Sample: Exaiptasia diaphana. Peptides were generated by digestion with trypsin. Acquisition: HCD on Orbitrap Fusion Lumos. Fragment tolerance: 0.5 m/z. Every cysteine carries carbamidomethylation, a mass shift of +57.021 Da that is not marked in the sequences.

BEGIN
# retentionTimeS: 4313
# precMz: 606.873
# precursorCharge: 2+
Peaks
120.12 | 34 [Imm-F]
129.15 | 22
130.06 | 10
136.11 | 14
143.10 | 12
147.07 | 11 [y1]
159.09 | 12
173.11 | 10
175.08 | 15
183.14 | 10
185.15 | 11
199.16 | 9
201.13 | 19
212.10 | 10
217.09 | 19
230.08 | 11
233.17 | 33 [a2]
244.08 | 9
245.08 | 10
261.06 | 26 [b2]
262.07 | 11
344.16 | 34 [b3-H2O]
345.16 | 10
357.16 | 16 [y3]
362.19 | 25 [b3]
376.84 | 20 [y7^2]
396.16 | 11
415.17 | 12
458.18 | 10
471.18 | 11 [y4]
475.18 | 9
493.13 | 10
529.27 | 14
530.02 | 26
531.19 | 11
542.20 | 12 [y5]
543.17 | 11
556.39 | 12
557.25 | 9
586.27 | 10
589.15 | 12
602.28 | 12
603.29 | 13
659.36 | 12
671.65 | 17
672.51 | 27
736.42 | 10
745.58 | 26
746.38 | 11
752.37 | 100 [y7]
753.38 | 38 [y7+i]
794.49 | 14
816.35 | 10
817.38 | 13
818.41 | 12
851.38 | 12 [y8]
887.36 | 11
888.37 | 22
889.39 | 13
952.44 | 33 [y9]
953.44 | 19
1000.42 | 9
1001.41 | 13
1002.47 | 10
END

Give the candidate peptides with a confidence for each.
IFTVPIANPLK
Chance of being right: 99%

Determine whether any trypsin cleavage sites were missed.
It has none.